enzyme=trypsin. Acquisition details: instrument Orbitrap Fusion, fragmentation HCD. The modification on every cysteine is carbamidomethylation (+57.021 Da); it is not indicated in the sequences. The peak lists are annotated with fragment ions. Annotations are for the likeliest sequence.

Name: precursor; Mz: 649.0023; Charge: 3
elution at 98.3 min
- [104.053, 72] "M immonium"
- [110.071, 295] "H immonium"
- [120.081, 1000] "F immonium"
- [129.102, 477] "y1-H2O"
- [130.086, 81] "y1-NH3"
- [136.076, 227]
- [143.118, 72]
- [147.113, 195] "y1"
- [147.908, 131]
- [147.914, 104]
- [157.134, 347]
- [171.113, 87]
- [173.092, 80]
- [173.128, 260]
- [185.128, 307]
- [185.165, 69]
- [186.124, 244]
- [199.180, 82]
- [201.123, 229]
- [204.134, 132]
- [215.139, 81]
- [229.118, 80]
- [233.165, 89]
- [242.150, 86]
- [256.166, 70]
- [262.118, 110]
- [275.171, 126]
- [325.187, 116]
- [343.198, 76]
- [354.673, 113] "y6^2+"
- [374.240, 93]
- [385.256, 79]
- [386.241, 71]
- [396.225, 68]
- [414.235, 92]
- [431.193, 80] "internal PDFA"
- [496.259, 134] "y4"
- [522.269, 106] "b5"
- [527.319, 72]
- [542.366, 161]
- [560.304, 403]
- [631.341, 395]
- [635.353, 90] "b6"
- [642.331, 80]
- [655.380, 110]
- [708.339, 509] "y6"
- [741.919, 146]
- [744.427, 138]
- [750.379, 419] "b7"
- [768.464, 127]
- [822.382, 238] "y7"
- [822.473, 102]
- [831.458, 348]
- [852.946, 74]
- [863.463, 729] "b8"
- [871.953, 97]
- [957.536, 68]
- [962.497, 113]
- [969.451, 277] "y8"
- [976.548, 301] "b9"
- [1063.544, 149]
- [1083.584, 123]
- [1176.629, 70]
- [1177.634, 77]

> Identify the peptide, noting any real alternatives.
N[Deamidated]GVHLLDLIFNPDFAMK (prob. 0.95)

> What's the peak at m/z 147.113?
m/z 147.113 is labelled y1, which refers to the last residue (K), charge 1+.

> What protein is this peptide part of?
4Fe4S cluster binding protein (SMUL_0904, A0AA86AK41, Sulfurospirillum multivorans), residues 306 to 322.